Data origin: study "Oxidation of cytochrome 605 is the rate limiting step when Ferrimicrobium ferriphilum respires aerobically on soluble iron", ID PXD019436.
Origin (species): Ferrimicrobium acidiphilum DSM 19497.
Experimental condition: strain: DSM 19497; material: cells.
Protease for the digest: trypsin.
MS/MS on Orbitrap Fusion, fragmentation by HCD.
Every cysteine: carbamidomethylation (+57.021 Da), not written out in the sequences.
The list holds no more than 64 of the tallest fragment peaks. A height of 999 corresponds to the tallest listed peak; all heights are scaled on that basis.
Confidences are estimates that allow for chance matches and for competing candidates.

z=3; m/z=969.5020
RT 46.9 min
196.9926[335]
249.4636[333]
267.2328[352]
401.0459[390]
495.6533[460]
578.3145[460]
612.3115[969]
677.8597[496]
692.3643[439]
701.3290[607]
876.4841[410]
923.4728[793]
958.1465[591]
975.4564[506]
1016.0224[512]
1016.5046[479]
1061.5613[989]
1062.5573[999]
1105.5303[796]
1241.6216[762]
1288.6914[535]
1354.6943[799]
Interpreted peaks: 578.3145: y6, 692.3643: y7, 876.4841: y9, 1061.5613: y11, 1288.6914: y13, 701.3290: b7, 1241.6216: b13, 1354.6943: b14, 1062.5573: y11 13C
Assignment: PAGTPNYPALSTAIYTNINAALNGSTSVK
Confidence in the match: good, 90%
Modified residues: none
Chemical formula: C128H204N34O43
Explained intensity: 46%
Backbone bonds with an ion: 8 of 28
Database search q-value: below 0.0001
Neutral mass: 2905.484 Da